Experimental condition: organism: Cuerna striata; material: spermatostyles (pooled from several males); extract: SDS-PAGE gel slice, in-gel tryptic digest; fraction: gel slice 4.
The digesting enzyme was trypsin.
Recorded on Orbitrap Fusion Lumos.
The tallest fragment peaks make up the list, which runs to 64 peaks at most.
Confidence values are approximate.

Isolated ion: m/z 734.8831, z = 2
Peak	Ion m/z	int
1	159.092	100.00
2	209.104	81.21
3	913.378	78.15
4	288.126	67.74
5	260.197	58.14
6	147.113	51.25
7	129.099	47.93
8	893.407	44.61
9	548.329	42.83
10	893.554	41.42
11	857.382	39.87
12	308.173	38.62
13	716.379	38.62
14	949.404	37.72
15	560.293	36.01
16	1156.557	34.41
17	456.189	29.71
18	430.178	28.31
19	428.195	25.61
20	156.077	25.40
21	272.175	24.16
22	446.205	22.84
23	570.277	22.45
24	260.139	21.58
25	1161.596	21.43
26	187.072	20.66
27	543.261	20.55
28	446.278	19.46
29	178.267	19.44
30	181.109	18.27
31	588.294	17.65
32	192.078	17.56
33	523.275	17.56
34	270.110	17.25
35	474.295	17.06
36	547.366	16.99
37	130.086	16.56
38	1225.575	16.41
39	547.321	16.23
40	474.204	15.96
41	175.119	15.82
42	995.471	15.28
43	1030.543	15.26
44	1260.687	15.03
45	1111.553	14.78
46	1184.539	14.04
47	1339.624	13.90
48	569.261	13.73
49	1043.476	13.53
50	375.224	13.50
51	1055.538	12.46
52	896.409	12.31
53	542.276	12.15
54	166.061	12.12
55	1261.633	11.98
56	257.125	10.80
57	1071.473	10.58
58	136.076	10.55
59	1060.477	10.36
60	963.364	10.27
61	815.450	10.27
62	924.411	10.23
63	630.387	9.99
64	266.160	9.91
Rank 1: AHVMNTGQGVVLDK [secure]
Molecular formula: C62H105N19O20S
Monoisotopic mass: 1467.7504 Da
Protein: NADH dehydrogenase [ubiquinone] 1 alpha subcomplex subunit 10, mitochondrial (g.27395, A0A1B6FVR3)
Residues: 177-190
Measured neutral mass: 1467.752 Da
Termini: one end was not made by the enzyme
Order not shown by the fragments: A1-H2, N5-T6, G7-Q8, L12-D13
Marked peaks: 147.113 = y1, 375.224 = y3, 474.295 = y4, 630.387 = y6, 815.450 = y8, 1030.543 = y10, 1161.596 = y11, 209.104 = b2, 308.173 = b3, 896.409 = b9, 995.471 = b10, 130.086 = y1-NH3, 181.109 = a2